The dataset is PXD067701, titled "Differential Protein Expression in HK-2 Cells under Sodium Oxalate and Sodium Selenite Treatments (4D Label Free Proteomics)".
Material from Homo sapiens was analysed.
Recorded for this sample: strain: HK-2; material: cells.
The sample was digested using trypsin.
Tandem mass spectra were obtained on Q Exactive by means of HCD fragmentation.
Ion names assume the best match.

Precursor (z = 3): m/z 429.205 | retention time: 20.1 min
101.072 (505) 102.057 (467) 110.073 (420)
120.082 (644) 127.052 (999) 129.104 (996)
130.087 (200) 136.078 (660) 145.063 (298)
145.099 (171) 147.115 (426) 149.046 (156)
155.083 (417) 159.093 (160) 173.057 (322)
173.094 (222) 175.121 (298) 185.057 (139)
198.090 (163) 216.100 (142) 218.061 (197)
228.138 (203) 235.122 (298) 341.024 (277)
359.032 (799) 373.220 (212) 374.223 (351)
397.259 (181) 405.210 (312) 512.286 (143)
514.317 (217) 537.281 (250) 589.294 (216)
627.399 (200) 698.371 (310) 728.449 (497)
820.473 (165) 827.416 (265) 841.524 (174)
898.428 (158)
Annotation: y1 +K = 147.115 | y3 +HL = 397.259 | y4 +D = 512.286 | y5 +W = 698.371 | y6 +E = 827.416 | b2 +GD = 173.057 | y1-H2O = 129.104 | y1-NH3 = 130.087 | y6-H2O 2+ = 405.210 | a2 = 145.063 | imm. E = 102.057 | imm. H = 110.073 | imm. W = 159.093
Suggested sequence: GDNTAEWDHLK
Certainty: 99%
Modified residues: none; Elemental formula: C55H80N16O20; Calculated monoisotopic mass: 1284.5735 Da; Backbone bonds with an ion: 6 of 10; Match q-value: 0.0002; Protein: Neutral alpha-glucosidase AB (GANAB, Q14697); Position in protein: 617-627; Neutral mass: 1284.593 Da